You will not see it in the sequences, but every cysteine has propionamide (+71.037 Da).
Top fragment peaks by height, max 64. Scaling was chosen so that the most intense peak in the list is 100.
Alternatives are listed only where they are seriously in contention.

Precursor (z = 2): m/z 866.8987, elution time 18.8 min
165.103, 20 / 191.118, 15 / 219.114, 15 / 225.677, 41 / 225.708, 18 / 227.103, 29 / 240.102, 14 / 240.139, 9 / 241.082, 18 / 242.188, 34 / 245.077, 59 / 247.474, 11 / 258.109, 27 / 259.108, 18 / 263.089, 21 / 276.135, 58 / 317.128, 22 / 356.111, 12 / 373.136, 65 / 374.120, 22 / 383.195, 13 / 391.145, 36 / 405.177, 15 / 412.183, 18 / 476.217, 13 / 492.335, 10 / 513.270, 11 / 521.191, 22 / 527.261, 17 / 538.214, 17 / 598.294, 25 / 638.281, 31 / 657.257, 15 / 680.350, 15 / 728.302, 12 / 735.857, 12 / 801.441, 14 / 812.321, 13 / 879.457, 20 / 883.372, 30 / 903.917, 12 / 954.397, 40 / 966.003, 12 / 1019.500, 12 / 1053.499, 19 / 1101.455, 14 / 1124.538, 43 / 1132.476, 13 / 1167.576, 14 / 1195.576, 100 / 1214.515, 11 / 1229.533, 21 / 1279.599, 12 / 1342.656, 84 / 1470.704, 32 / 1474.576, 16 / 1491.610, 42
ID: LKPEPDAQCAAFQED
ID confidence: very high
Other contenders: n/a
Modified residues: only the fixed ones
Error: +3.1 ppm
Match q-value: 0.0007
Neutral mass: 1731.783 Da
Termini: one end was not made by the enzyme
Stretches of unproven order: L1-K2, P3-D6, A7-Q8, E14-D15
Explained peaks: {"191.118": "int(AF-CO)", "219.114": "int(AF)", "227.103": "int(PE)", "242.188": "b2", "245.077": "y2-H2O", "258.109": "int(QE)", "263.089": "y2", "276.135": "int(FQ)", "317.128": "int(CAA)", "373.136": "y3-H2O", "374.120": "y3-NH3", "391.145": "y3", "405.177": "int(FQE)", "412.183": "int(PDAQ)", "476.217": "int(AFQE)", "521.191": "y4-NH3", "527.261": "b9^2", "538.214": "y4", "598.294": "b11^2", "638.281": "int(PEPDAQ)", "680.350": "b6", "735.857": "b13^2", "879.457": "b8", "1053.499": "b9", "1124.538": "b10", "1167.576": "a11", "1195.576": "b11", "1342.656": "b12", "1470.704": "b13", "1474.576": "y13-NH3", "1491.610": "y13"}

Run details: Cleaved with trypsin. Instrument and fragmentation method: Orbitrap Exploris 240, HCD.